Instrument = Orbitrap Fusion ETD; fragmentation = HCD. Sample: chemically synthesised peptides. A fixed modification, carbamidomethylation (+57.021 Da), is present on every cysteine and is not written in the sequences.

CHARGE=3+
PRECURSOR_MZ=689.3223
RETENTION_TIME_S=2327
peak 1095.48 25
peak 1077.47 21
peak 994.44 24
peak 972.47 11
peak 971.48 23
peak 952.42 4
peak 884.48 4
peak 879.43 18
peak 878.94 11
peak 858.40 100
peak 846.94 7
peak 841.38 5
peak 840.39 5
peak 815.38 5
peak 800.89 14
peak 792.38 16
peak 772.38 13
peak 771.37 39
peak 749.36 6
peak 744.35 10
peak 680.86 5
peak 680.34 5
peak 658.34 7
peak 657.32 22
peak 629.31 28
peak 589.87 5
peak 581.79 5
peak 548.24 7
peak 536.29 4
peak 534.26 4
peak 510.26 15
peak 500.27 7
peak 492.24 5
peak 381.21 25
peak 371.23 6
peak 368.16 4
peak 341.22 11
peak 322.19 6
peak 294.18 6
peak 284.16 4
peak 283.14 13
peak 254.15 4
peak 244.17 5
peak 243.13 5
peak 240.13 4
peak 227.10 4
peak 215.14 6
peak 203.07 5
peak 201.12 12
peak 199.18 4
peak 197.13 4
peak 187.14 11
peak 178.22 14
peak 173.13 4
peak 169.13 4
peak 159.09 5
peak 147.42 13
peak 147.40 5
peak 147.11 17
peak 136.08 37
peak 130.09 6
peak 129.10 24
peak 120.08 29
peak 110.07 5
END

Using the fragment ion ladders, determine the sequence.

The uncharged mass of the precursor at m/z 689.3223 (3+) is 2064.945 Da.

y ladder (C-terminus first), start = water + proton (19.018):
y1 147.11: +128.09 = K
y2 294.18: +147.07 = F
y3 381.21: +87.03 = S
y4 510.26: +129.05 = E
y5 657.32: +147.06 = F
y6 771.37: +114.05 = N
y7 858.40: +87.03 = S
y8 971.48: +113.08 = L/I
Delta mass, final y ion to intact peptide (MH+): 1094.47 = an unresolved gap

b ladder from the N-terminus, baseline proton = 1.007:
b? 371.23: +370.22 = an unresolved gap
b? 500.27: +129.04 = E
b? 629.31: +129.04 = E
b? 792.38: +163.07 = Y
b? 994.44: +202.06 = possibly A + M, or D + S
b? 1095.48: +101.04 = T

Putting the steps together: [370.22 Da]EEY[202.06 Da]TLSNFESFK. This is not a full sequence. I and L are not distinguished.

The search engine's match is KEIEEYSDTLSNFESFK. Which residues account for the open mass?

KEI accounts for the 370.22 gap (calc. 370.222).
SD accounts for the 202.06 gap (calc. 202.059).
Calculated mass 2064.953 Da; observed 2064.945 Da.

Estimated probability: 0.99
Identified fragments:
120.08 → immonium F
129.10 → y1-H2O
130.09 → y1-NH3
136.08 → immonium Y
147.11 → y1
173.13 → int. LS-CO
187.14 → int. TL-CO
197.13 → int. TL-H2O
201.12 → int. LS
203.07 → int. SD
215.14 → int. TL
240.13 → b2-H2O
243.13 → int. EI
294.18 → y2
371.23 → b3
381.21 → y3
492.24 → y4-H2O
500.27 → b4
510.26 → y4
629.31 → b5
657.32 → y5
771.37 → y6
772.38 → y6+i
792.38 → b6
840.39 → y7-H2O
841.38 → y7-NH3
858.40 → y7
971.48 → y8
972.47 → y8+i
994.44 → b8
1077.47 → b9-H2O
1095.48 → b9